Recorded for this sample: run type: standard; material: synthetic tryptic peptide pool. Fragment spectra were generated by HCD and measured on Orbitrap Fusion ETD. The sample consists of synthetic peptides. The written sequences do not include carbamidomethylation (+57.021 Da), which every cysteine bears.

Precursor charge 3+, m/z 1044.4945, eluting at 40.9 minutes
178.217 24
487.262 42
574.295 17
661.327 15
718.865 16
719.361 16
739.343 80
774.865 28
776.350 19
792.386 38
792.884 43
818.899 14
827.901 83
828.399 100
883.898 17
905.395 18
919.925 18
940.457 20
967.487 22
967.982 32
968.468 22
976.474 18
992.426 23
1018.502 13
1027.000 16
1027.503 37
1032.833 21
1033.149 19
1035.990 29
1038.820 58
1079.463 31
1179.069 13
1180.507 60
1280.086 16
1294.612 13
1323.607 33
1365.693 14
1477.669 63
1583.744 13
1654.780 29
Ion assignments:
y(4) 487.262
y(5) 574.295
y(6) 661.327
b(14)^2+ 718.865
b(14)^2+ iso1 719.361
y(14)^2+ 739.343
y(15)^2+ 774.865
y(7) 776.350
b(15)^2+ 792.386
b(15)^2+ iso1 792.884
b(16)-H2O^2+ 818.899
b(16)^2+ 827.901
b(16)^2+ iso1 828.399
y(17)^2+ 883.898
y(8) 905.395
b(18)^2+ 919.925
b(19)-H2O^2+ 967.487
b(19)-H2O^2+ iso1 967.982
b(19)-H2O^2+ iso2 968.468
b(19)^2+ 976.474
y(9) 992.426
b(20)^2+ 1027.000
b(20)^2+ iso1 1027.503
p-NH3^3+ 1038.820
y(10) 1079.463
y(11) 1180.507
b(13) 1365.693
y(14) 1477.669
b(15) 1583.744
b(16) 1654.780
Likeliest peptide: SPLESLSLHGCLAAM(+15.99)APSITSSEDSSPSQR
Confidence: strong, 90%
Modified residues: oxidation on M15
Mass error: +2.2 ppm
Intensity explained: 83%
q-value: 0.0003